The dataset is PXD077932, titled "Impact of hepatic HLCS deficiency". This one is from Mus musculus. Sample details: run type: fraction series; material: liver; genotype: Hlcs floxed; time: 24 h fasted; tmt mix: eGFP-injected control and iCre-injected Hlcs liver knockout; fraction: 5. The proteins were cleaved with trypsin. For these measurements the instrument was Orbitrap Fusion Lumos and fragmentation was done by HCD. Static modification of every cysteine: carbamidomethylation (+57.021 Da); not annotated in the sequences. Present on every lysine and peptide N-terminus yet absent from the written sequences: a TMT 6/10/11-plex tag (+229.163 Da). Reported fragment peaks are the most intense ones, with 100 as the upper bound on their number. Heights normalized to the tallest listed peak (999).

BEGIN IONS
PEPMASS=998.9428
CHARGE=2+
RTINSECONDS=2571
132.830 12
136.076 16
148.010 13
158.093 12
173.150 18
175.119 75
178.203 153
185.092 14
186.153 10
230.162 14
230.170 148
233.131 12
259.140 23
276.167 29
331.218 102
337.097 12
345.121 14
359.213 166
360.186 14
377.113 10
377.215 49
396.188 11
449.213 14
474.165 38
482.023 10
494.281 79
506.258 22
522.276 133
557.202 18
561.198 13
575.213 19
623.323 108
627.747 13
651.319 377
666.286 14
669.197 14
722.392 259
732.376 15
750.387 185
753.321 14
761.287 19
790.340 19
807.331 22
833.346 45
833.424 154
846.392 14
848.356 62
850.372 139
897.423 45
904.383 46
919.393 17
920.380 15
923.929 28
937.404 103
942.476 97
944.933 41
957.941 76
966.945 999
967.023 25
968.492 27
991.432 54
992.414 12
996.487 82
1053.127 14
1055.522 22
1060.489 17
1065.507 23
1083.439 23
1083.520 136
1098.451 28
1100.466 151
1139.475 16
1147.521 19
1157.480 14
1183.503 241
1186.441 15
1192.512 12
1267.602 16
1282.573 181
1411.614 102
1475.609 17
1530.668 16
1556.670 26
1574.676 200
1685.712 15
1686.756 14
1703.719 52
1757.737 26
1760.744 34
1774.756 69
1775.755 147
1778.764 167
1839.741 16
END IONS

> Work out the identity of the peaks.
- 175.119: y1 +R
- 276.167: y2 +T
- 377.215: y3 +T
- 506.258: y4 +E
- 666.286: y5 +C
- 753.321: y6 +S
- 850.372: y7 +P
- 937.404: y8 +S
- 1100.466: y9 +Y
- 1475.609: y12 +EVM[Oxidation]
- 359.213: b1 +E
- 522.276: b2 +Y
- 651.319: b3 +E
- 750.387: b4 +V
- 897.423: b5 +M[Oxidation]
- 1060.489: b6 +Y
- 1147.521: b7 +S
- 158.093: y1-NH3
- 259.140: y2-NH3
- 360.186: y3-NH3
- 833.346: y7-NH3
- 919.393: y8-H2O
- 920.380: y8-NH3
- 1083.439: y9-NH3
- 1183.503: y10-CH4SO
- 1282.573: y11-CH4SO
- 1411.614: y12-CH4SO
- 1574.676: y13-CH4SO
- 732.376: b4-H2O
- 833.424: b5-CH4SO
- 996.487: b6-CH4SO
- 1083.520: b7-CH4SO
- 1267.602: b9-CH4SO
- 1556.670: b11-CH4SO
- 1703.719: b12-H2O
- 331.218: a1
- 494.281: a2
- 623.323: a3
- 722.392: a4
- 966.945: p-CH4SO^2+
- 345.121: internal PSC
- 377.113: internal SCE
- 474.165: internal PSCE
- 575.213: internal PSCET
- 136.076: immonium Y
- 230.170: tag ion

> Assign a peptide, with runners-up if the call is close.
#1 EYEVM[Oxidation]YSPSCETTR | 99%

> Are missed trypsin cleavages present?
Zero missed sites.

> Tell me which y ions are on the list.
y1, y2, y3, y4, y5, y6, y7, y8, y9 and y12.

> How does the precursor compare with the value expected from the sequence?
Since the calculated m/z is 998.9451, the error works out to -2.3 ppm.